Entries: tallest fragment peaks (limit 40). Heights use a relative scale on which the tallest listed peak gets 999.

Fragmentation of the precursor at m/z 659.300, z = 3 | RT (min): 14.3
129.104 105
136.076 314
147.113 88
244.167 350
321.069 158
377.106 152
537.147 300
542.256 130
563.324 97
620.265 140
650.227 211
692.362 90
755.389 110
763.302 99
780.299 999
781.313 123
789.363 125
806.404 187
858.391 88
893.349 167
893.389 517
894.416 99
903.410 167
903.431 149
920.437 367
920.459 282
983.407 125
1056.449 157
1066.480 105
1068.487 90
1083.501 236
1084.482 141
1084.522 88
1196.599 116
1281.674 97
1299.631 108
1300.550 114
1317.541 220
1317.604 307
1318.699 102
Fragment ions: 147.113 [y1 +K] | 244.167 [y2 +P] | 620.265 [y5 +C[Carbamidomethyl]TD] | 780.299 [y6 +C[Carbamidomethyl]] | 893.389 [y7 +I] | 1056.449 [y8 +Y] | 563.324 [b5] | 692.362 [b6 +E] | 806.404 [b7 +N] | 920.437 [b8 +N] | 1083.501 [b9 +Y] | 542.256 [b9++] | 1196.599 [b10 +I] | 129.104 [y1-H2O] | 789.363 [b7-NH3] | 903.431 [b8-NH3] | 1066.480 [b9-NH3] | 321.069 [int C[Carbamidomethyl]C[Carbamidomethyl]] | 537.147 [int C[Carbamidomethyl]C[Carbamidomethyl]TD] | 136.076 [imm Y]
Proposed peptides:
1. KLSAYENNYIC[Carbamidomethyl]C[Carbamidomethyl]TDPK: 0.99
Formula: C84H130N22O29S2 | Backbone bonds with an ion: 9 of 15 | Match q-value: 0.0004 | Protein match: phosphoenolpyruvate carboxykinase (GTP) (pepck, D2U5C7) | Position in protein: 16-31 | Order taken from the database: K1-Y5, C12-D14

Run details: Taxonomy: Taenia hydatigena. Enzymatic digestion was performed using trypsin. The instrument in this experiment was TripleTOF 5600.